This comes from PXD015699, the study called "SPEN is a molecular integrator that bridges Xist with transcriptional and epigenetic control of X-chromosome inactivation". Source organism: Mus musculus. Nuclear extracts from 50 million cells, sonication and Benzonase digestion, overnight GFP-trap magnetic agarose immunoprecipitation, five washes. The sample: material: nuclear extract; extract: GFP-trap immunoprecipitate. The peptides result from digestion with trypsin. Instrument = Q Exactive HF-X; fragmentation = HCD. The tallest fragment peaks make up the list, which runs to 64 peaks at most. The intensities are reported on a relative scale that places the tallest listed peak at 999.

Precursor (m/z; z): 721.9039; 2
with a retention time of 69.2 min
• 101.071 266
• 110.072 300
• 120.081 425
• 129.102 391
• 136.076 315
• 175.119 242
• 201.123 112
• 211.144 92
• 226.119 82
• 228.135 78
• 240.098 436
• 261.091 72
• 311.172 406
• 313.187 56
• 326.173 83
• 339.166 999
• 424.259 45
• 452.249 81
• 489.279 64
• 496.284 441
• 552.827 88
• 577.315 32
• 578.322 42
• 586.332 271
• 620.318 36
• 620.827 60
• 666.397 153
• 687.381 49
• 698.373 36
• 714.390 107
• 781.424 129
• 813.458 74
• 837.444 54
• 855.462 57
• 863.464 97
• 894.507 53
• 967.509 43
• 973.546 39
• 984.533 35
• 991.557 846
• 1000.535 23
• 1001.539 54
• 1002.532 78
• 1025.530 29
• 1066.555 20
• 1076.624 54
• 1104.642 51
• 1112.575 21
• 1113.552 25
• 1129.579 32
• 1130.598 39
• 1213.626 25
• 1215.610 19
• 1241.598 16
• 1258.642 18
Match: (pyro)-QQVLPLDSIYRK
P(correct): 99%
Modifications: cyclisation to pyroglutamate on the N-terminus
Elemental formula: C66H107N17O19
Precursor mass error: +0.2 ppm
Cleavages seen: 6 of 11
Protein: Structural maintenance of chromosomes flexible hinge domain-containing protein 1 (Smchd1, Q6P5D8)
Precursor neutral mass: 1441.793 Da
Order not shown by the fragments: Q1-Q2, S8-K12
Labelled peaks:
* 666.397 = y5
* 781.424 = y6
* 894.507 = y7
* 991.557 = y8
* 496.284 = y8++
* 1104.642 = y9
* 552.827 = y9++
* 240.098 = b2
* 339.166 = b3
* 452.249 = b4
* 129.102 = y1-H2O
* 973.546 = y8-H2O
* 311.172 = a3
* 424.259 = a4
* 201.123 = internal-SI
* 211.144 = internal-LP
* 228.135 = internal-QV
* 326.173 = internal-PLD
* 101.071 = Q immonium
* 136.076 = Y immonium